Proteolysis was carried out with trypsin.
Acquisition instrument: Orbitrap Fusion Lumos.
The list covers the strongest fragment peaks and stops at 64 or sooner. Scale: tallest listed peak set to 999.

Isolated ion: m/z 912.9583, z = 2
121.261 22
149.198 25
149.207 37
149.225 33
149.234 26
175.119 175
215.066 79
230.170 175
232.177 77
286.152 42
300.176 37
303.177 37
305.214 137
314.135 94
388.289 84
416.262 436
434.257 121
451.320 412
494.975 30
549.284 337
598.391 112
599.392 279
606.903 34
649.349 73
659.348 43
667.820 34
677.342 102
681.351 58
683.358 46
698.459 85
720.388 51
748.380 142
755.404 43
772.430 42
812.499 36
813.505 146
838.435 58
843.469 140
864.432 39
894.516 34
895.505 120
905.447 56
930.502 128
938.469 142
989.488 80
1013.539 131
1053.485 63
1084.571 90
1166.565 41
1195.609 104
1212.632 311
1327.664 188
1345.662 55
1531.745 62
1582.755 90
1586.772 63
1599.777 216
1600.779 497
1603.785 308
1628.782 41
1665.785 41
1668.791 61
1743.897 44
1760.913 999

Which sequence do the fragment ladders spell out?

With a charge of 2+, the precursor at m/z 912.9583 amounts to 1823.902 Da as a neutral molecule.

Stepping through the y ions from the C-terminus, beginning from water plus a proton (19.018):
y1 175.119: +156.101 = R
y2 303.177: +128.058 = Q
y3 416.262: +113.085 = L/I
y5 659.348: +243.086 = a mass that would fit D + Q, or E + N, or G + W
y6 772.430: +113.082 = L/I
y7 843.469: +71.039 = A
y8 930.502: +87.033 = S
MH+ - last y ion: 894.41 = an unresolved gap

b-ion series, N-terminus onward, starting at 1.007 (a proton):
b1 434.257: +433.250 = E with the terminal +304.21
b2 549.284: +115.027 = D
b3 677.342: +128.058 = Q
b4 748.380: +71.038 = A
b? 1053.485: +305.105 = an unresolved gap
b? 1166.565: +113.080 = L/I

Given the precursor mass, the b ion at 748.380 and the y ion at 930.502 break bonds that are 147.03 apart: M(+15.99)

What the steps support is (+304.21)-EDQAM(+15.99)SAL[243.086]LQR; they leave the rest open. Leu and Ile weigh the same, so both are written L.

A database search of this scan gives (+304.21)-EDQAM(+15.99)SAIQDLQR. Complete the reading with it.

QD accounts for the 243.086 gap (calc. 243.086).
The peptide's calculated mass is 1823.901 Da.

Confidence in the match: high, 99%
Interpreted peaks: 175.119 = y1; 303.177 = y2; 416.262 = y3; 659.348 = y5; 772.430 = y6; 843.469 = y7; 930.502 = y8; 434.257 = b1; 549.284 = b2; 677.342 = b3; 748.380 = b4; 1053.485 = b7; 1166.565 = b8; 286.152 = y2-NH3; 755.404 = y6-NH3; 1013.539 = y9-CH4SO; 1084.571 = y10-CH4SO; 1212.632 = y11-CH4SO; 1327.664 = y12-CH4SO; 989.488 = b7-CH4SO; 1345.662 = b10-CH4SO; 649.349 = a3; 720.388 = a4; 305.214 = tag ion